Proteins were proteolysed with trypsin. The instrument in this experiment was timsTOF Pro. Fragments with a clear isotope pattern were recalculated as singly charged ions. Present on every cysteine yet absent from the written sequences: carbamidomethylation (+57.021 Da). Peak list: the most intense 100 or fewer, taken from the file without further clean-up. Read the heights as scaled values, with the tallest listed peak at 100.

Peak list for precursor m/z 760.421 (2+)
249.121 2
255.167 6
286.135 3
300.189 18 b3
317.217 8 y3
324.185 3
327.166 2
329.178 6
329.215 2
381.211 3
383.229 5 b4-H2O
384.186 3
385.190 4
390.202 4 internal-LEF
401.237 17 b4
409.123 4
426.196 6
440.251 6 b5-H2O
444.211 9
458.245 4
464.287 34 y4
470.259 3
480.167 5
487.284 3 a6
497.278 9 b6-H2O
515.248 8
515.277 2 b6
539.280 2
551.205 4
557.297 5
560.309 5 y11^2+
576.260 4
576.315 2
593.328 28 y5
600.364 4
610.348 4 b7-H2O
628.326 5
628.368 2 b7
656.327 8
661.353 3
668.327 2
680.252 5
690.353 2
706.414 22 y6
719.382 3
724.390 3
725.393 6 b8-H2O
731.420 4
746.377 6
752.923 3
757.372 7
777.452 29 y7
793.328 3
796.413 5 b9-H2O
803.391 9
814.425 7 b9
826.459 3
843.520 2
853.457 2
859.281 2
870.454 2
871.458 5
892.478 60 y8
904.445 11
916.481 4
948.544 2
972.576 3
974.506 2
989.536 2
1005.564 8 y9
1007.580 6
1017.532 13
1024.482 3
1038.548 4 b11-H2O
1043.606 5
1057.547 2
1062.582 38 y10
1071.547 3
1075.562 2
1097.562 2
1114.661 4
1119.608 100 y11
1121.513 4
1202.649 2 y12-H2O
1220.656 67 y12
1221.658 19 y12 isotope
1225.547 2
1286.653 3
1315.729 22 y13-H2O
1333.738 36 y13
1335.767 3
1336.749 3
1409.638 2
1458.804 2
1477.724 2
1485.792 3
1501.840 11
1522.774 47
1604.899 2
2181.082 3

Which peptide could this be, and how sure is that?
1) SVLTGGLDALEFIGK [99%]

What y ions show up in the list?
y3, y4, y5, y6, y7, y8, y9, y10, y11, y12 and y13.

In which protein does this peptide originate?
Protein NOXP20 (FAM114A1, Q8IWE2), residues 222 to 236.

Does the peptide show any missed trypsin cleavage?
There are none.

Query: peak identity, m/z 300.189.
mz=300.189; ion=b3; description=the first 3 residues (SVL), charge 1+